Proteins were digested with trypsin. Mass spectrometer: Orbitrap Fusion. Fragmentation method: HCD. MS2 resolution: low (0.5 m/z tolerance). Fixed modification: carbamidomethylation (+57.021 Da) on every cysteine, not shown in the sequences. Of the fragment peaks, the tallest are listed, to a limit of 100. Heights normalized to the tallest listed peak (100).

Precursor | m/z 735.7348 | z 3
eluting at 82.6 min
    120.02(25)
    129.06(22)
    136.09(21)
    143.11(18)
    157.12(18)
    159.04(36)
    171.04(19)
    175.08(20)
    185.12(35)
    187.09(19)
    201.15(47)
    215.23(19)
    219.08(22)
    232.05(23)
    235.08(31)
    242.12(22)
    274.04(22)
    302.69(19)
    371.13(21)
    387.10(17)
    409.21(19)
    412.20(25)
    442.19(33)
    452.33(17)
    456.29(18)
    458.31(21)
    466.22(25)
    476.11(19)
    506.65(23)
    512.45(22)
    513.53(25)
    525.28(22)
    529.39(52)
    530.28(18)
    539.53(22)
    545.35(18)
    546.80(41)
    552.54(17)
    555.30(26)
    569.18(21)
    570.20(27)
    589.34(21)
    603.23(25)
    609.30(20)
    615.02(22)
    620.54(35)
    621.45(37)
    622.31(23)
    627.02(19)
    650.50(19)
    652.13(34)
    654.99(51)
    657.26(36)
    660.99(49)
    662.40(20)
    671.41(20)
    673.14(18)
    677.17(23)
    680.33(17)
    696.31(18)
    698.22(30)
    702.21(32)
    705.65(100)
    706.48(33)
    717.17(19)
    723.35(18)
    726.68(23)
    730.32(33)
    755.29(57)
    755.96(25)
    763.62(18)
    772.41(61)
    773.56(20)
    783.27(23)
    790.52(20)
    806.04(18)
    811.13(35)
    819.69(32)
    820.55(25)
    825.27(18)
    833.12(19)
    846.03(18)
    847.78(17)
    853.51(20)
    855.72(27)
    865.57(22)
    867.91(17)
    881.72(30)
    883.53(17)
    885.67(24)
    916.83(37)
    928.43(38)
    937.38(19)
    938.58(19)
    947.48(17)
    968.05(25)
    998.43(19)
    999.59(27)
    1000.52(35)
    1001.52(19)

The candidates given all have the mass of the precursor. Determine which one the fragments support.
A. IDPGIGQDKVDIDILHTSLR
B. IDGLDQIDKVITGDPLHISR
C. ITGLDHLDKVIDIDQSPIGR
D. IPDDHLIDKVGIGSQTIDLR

ITGLDHLDKVIDIDQSPIGR, labeled C. Matched fragment ions of the b and y series: 8 for A, 8 for B, 16 for C and 3 for D.

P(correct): 99%
Peaks accounted for:
ion	m/z
y1-H2O	157.12
y1	175.08
a2	187.09
b2	215.23
y2	232.05
y4	442.19
y5	529.39
y5+i	530.28
b10^2	546.80
y6	657.26
b12^2	660.99
y19^3	698.22
y7	772.41
y7+i	773.56
y15^2	853.51
b8	865.57
y8	885.67
y9	1000.52
y9+i	1001.52